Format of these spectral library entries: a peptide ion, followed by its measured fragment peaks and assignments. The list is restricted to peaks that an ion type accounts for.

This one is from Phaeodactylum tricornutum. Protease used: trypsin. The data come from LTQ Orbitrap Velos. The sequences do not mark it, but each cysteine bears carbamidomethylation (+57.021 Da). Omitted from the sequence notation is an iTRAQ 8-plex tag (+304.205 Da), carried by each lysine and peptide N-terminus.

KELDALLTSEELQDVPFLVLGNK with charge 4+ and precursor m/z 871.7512
102.055, 45 [immonium E]
217.134, 121 [int(PF-CO)]
242.150, 35 [int(LQ)]
244.093, 181 [int(QD)]
245.128, 322 [int(PF)]
259.091, 39 [int(EE)]
305.210, 36 [whole tag]
357.176, 128 [int(LQD)]
358.212, 405 [int(PFL)]
451.314, 141 [y1]
457.281, 196 [int(VPFL)]
565.358, 219 [y2]
570.366, 60 [int(PFLVL)]
596.373, 337 [y8 2+]
605.351, 59 [y3-NH3]
622.380, 996 [y3]
639.895, 224 [b6 2+]
696.434, 318 [b7 2+]
735.463, 647 [y4]
737.949, 67 [b8-H2O 2+]
746.963, 146 [b8 2+]
781.472, 41 [b9-H2O 2+]
790.474, 77 [b9 2+]
834.531, 276 [y5]
846.001, 55 [b10-H2O 2+]
846.487, 42 [b10-NH3 2+]
854.999, 298 [b10 2+]
919.519, 939 [b11 2+]
947.625, 107 [y6]
976.062, 433 [b12 2+]
1040.091, 172 [b13 2+]
1088.599, 53 [b14-H2O 2+]
1097.603, 1000 [b14 2+]
1138.635, 55 [b15-NH3 2+]
1147.136, 854 [b15 2+]
1191.736, 802 [y8]
1269.206, 50 [b17 2+]
1269.708, 86 [b17 2+ isotope]
Match confidence: 0.99

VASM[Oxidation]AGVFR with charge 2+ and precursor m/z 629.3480
112.086, 128 [immonium R-NH3]
158.091, 214 [y1-NH3]
175.118, 1000 [y1]
305.159, 233 [y2-NH3]
322.186, 82 [y2]
376.284, 159 [a1]
404.275, 268 [b1]
475.315, 163 [b2]
478.282, 119 [y4]
549.317, 192 [y5]
597.344, 89 [prec-CH4SO 2+]
719.383, 165 [y7-CH4SO]
790.417, 526 [y8-CH4SO]
Match confidence: 0.99

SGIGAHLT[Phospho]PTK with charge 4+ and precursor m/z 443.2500
110.071, 103 [immonium H]
143.117, 148 [int(GI-CO)]
171.112, 86 [int(GI)]
226.161, 57 [y1 2+]
266.124, 136 [int(GAH)]
267.680, 43 [y2-H2O 2+]
325.210, 50 [y3 2+]
379.207, 65 [int(IGAH)]
392.240, 160 [b1]
414.231, 93 [b6 2+]
431.250, 208 [b2-H2O]
438.741, 96 [prec-H2O 4+]
438.993, 98 [prec-NH3 4+]
449.260, 1000 [b2]
451.312, 712 [y1]
491.799, 76 [y6-H3PO4 2+]
512.294, 434 [b8-H3PO4 2+]
534.345, 41 [a3]
540.789, 50 [y6 2+]
552.362, 95 [y2]
555.829, 551 [y8-H3PO4 2+]
562.345, 96 [b3]
595.808, 77 [y8-H2O 2+]
604.817, 310 [y8 2+]
612.365, 42 [y9-H3PO4 2+]
631.407, 44 [y3-H2O]
640.882, 48 [y10-H3PO4 2+]
649.412, 227 [y3]
651.327, 39 [b10-H2O 2+]
689.869, 46 [y10 2+]
690.405, 57 [b5]
732.444, 101 [y4-H3PO4]
845.535, 47 [y5-H3PO4]
Match confidence: 0.99

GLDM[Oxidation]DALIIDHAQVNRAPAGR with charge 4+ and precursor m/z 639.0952
110.071, 51 [immonium H]
263.069, 50 [int(DM[Oxidation])]
305.209, 66 [whole tag]
362.228, 82 [b1]
378.097, 54 [int(DM[Oxidation]D)]
392.879, 110 [y11 3+]
468.920, 115 [y13 3+]
475.313, 122 [b2]
506.615, 155 [y14 3+]
544.312, 67 [y15 3+]
588.818, 662 [y11 2+]
590.342, 229 [b3]
623.090, 180 [prec-CH4SO 4+]
623.341, 272 [prec-CH4SO 4+ isotope]
623.593, 200 [prec-CH4SO 4+ 2nd isotope]
646.332, 531 [y12 2+]
702.874, 1000 [y13 2+]
750.907, 67 [y14-NH3 2+]
759.416, 896 [y14 2+]
788.401, 64 [b5-CH4SO]
815.957, 504 [y15 2+]
851.494, 89 [y16 2+]
852.395, 271 [b5]
859.443, 100 [b6-CH4SO]
908.982, 91 [y17 2+]
923.439, 414 [b6]
1036.523, 291 [b7]
1149.605, 66 [b8]
Match confidence: 0.99

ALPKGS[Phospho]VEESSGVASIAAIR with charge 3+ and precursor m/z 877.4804
175.118, 127 [y1]
305.210, 94 [whole tag]
348.253, 34 [a1]
376.245, 486 [b1]
461.334, 87 [a2]
489.330, 344 [b2]
490.327, 72 [int(KG)]
509.844, 43 [b4 2+]
538.349, 55 [b5 2+]
572.866, 76 [b6-H3PO4 2+]
622.400, 51 [b7-H3PO4 2+]
630.389, 40 [y6]
686.916, 42 [b8-H3PO4 2+]
701.430, 114 [y7]
751.449, 57 [b9-H3PO4 2+]
844.821, 1000 [prec-H3PO4 3+]
857.514, 51 [y9]
944.556, 93 [y10]
1013.572, 35 [y11-H2O]
1022.568, 336 [y18-H3PO4 2+]
1031.580, 179 [y11]
1071.569, 67 [y18 2+]
1079.117, 123 [y19-H3PO4 2+]
1160.627, 100 [y12]
1289.672, 100 [y13]
1388.740, 67 [y14]
1457.751, 39 [y15-H3PO4]
1514.773, 119 [y16-H3PO4]
Match confidence: 0.99

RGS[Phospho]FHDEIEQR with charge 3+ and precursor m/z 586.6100
110.071, 155 [immonium H]
112.087, 42 [immonium R-NH3]
158.090, 39 [y1-NH3]
175.118, 236 [y1]
294.181, 81 [b3-H3PO4 2+]
303.176, 227 [y2]
493.755, 244 [b6-H3PO4 2+]
545.305, 68 [y4]
553.952, 1000 [prec-H3PO4 3+]
558.278, 204 [b7-H3PO4 2+]
656.334, 57 [y5-H2O]
674.344, 110 [y5]
789.369, 150 [y6]
926.431, 46 [y7]
Match confidence: 0.99